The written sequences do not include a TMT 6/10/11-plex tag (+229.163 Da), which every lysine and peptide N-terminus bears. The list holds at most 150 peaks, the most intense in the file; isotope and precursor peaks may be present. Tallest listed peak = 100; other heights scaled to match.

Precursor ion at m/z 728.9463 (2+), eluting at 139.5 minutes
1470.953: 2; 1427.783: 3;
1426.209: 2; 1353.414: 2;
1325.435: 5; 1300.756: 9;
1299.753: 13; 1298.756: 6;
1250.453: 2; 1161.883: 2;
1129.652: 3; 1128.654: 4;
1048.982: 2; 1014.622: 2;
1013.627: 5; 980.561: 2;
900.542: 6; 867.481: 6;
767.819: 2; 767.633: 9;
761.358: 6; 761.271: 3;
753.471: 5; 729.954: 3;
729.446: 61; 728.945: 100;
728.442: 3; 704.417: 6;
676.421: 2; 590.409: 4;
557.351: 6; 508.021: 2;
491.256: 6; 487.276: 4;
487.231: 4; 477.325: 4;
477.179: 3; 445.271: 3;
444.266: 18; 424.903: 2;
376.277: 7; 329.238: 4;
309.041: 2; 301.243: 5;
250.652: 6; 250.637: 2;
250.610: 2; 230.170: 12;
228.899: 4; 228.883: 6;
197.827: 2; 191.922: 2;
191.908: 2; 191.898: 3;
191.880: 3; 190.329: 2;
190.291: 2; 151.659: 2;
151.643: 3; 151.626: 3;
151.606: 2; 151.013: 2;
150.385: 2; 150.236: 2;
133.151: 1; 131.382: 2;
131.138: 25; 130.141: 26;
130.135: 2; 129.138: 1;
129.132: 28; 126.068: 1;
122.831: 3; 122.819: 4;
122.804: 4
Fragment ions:
376.28 y1
477.33 y2
590.41 y3
753.47 y4
900.54 y5
1013.63 y6
1128.65 y7
329.24 b1
444.27 b2
557.35 b3
704.42 b4
867.48 b5
980.56 b6
301.24 a1
676.42 a4
728.95 prec++
230.17 tag ion
129.13 reporter ion
129.14 reporter ion
130.14 reporter ion
130.14 reporter ion
131.14 reporter ion
445.27 b2 isotope
729.45 prec++ isotope
729.95 prec++ 2nd isotope
1014.62 y6 isotope
1129.65 y7 isotope
Interpretation: VDIFYLTK, 99%
Modifications: only the fixed ones; Formula: C65[13C]8H115N11[15N]2O17; Theoretical neutral mass: 1455.8743 Da; Precursor mass error: +2.6 ppm; Explained intensity: 69%; Bonds covered: 7 of 7; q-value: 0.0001; Order taken from the database: none

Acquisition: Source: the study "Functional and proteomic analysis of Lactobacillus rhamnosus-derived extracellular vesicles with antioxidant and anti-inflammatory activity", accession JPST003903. The sample derives from Lacticaseibacillus rhamnosus. The sample: strain: BS-Pro-8 (KCTC 15876BP); material: bacterial vesicles (extracellular vesicles and cell-derived vesicles, pooled); method: TMT 6-plex, nano-LC C18, Orbitrap Exploris 480; tmt channels: extracellular vesicles and cell-derived vesicles. Protease for the digest: trypsin. MS2 fragmentation method: HCD.